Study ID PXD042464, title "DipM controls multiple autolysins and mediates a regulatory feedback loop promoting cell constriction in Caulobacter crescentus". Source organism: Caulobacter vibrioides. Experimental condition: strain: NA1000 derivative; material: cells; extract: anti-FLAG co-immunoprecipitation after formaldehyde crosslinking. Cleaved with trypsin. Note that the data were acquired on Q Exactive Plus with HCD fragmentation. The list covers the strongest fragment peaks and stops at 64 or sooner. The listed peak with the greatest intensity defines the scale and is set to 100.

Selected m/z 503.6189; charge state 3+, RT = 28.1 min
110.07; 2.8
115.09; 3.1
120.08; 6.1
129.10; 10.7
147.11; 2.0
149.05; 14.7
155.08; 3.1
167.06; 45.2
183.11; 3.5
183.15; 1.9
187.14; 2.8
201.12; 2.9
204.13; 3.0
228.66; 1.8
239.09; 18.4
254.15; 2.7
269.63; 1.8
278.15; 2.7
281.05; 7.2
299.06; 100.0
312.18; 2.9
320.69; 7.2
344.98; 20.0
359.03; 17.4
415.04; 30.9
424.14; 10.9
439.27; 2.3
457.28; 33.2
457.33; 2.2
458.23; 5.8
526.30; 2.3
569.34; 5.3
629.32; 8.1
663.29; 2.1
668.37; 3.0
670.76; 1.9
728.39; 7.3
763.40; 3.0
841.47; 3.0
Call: TKNNPLLVGDPGVGK
Confidence: very high
Not ruled out: none
Mods: none
Calculated mass: 1507.8358 Da
Intensity explained: 20%
Bonds covered: 8 of 14
Protein: ATP-dependent clp protease ATP-binding subunit ClpA (clpA, A0A0H3C9D6)
Species: Caulobacter vibrioides
Precursor neutral mass: 1507.835 Da
Order taken from the database: T1-N4, G9-D10, P11-V13
Fragment ions:
147.11,y(1)
204.13,y(2)
457.28,y(5)
629.32,y(7)
728.39,y(8)
841.47,y(9)
458.23,b(4)
278.15,b(5)++
668.37,b(6)
129.10,y(1)-H2O
269.63,b(5)-NH3++